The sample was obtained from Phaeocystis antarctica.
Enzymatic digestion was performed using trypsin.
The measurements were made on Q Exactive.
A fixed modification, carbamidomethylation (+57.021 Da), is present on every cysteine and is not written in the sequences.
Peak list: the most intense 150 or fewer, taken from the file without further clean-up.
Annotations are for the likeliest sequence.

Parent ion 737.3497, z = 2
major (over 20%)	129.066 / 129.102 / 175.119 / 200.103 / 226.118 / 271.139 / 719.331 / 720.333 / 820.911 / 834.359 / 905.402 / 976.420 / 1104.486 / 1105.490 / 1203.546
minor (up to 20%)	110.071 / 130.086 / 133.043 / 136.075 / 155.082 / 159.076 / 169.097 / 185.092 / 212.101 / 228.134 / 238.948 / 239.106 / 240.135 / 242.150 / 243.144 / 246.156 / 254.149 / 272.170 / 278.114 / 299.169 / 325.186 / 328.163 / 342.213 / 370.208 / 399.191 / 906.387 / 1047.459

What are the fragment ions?
b2 (129.066), internal-AS (159.076), y1 (175.119), b3 (200.103), internal-AVG (228.134), internal-AAV (242.150), a4 (243.144), y2 (246.156), b4 (271.139), internal-AAVG (299.169), a5 (342.213), b5 (370.208), y7 (719.331), y7 13C (720.333), y8 (834.359), y9 (905.402), y10 (976.420), y11 (1047.459), y12 (1104.486), y12 13C (1105.490), y13 (1203.546)

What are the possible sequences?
{"GAAAVGAAADGASEEAR": 0.99}

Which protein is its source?
Uncharacterized protein (PANT1444_LOCUS5642, A0A7S0HHY6), residues 89 to 105.

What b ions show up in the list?
b2, b3, b4 and b5.

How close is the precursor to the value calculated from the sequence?
theoretical_mz=737.3501; error=-0.5 ppm.